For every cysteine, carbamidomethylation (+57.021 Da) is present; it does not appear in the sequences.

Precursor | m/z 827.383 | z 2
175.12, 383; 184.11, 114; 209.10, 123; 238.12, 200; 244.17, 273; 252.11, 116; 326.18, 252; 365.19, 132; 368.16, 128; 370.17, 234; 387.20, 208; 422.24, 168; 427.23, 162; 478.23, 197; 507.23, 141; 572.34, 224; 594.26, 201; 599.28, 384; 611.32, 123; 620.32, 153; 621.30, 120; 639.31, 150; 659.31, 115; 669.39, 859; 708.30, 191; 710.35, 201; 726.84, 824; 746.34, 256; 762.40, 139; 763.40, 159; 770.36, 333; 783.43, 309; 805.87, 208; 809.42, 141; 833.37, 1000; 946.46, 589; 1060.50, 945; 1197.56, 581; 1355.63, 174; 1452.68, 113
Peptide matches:
1) [Carbamyl]-ASPSAHNISSSGGAPDR - 0.99
PTMs: carbamylation on the N-terminus | Molecular formula: C65H104N24O27 | Theoretical neutral mass: 1652.7503 Da | Intensity explained: 65% | Backbone bonds with an ion: 11 of 16 | Protein match: Serine/threonine-protein kinase MARK2 (MARK2, Q7KZI7) | Position in protein: 568-584 | Protein's organism: Homo sapiens | Precursor neutral mass: 1652.751 Da | Stretches of unproven order: S4-A5, S11-A14, P15-D16
Assignments: 833.37 (y9+), 1060.50 (y11+), 726.84 (y15++), 946.46 (y10+), 1197.56 (y12+), 599.28 (y12++), 175.12 (y1+), 770.36 (y16++), 746.34 (y8+), 370.17 (y3-NH3+), 387.20 (y3+), 594.26 (b6+), 708.30 (b7+), 1355.63 (y14+), 620.32 (int. PSAHNI), 507.23 (int. PSAHN), 365.19 (int. HNI), 368.16 (b4-H2O+), 209.10 (int. AH), 252.11 (int. HN), 659.31 (y7+), 1452.68 (y15+)

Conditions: Source species: Homo sapiens. The fragmentation method was HCD.